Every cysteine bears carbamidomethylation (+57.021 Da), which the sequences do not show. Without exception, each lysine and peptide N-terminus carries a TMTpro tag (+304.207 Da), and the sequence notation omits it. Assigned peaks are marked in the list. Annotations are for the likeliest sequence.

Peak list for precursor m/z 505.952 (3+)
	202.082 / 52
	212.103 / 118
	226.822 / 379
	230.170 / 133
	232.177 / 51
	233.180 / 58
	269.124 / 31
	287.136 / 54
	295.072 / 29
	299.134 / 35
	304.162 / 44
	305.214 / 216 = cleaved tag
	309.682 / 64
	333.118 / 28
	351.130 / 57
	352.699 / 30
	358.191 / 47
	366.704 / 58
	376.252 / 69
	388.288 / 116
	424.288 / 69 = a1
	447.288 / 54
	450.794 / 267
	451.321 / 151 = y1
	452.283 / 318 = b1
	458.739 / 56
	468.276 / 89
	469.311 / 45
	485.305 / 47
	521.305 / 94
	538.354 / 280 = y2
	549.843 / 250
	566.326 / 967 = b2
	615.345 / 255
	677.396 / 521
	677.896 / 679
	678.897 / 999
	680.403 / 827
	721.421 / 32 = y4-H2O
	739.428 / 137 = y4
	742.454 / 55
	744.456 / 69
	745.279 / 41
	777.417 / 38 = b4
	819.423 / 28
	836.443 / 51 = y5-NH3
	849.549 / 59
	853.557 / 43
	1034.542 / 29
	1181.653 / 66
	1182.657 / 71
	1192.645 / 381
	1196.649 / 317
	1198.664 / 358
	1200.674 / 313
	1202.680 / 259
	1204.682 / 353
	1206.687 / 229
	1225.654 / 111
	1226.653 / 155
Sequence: FNPNSNSK
Posterior probability: 0.98
Calculated mass: 1514.8338 Da
Backbone bonds with an ion: 5 of 7
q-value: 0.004
Species: Bdellovibrio bacteriovorus
Order not shown by the fragments: P3-N4, S5-N6

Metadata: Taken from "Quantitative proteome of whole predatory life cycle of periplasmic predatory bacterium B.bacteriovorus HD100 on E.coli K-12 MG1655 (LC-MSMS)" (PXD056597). Organism(s): Bdellovibrio bacteriovorus HD100. Experimental condition: strain: HD100 and K-12 MG1655; material: cell pellet; genotype: wild type; medium: Ca/HEPES buffer. Digested with trypsin. Measured on Orbitrap Fusion Lumos.